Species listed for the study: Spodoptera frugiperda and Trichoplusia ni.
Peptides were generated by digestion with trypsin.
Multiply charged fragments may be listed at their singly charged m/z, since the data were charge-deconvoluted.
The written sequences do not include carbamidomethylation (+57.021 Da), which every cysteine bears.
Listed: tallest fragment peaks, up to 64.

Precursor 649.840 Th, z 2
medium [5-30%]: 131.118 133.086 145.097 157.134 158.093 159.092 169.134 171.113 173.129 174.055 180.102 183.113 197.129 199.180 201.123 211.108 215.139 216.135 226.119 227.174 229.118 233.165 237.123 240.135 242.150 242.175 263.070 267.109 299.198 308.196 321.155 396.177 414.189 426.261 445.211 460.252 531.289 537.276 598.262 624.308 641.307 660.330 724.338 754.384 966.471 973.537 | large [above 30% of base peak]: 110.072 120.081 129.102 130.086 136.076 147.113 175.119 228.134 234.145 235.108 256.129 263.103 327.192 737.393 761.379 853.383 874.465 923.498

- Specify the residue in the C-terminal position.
  Arginine (R).

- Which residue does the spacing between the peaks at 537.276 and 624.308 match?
  The observed gap, 87.032, agrees with the residue mass of serine (S), 87.032.

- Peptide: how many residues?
  The peptide is 11 residues long.

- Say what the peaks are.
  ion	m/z
y1	175.119
y4	537.276
y5	624.308
y6	737.393
y8	923.498
b2	263.103
y1-NH3	158.093
y2-NH3	321.155
b4-H2O	445.211
a2	235.108
F immonium	120.081
Y immonium	136.076

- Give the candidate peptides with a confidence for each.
  #1 DFISVLSAQYR, near certain, 99%

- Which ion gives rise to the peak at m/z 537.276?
  That's y4 at m/z 537.276, in other words the last 4 residues (AQYR), charge 1+.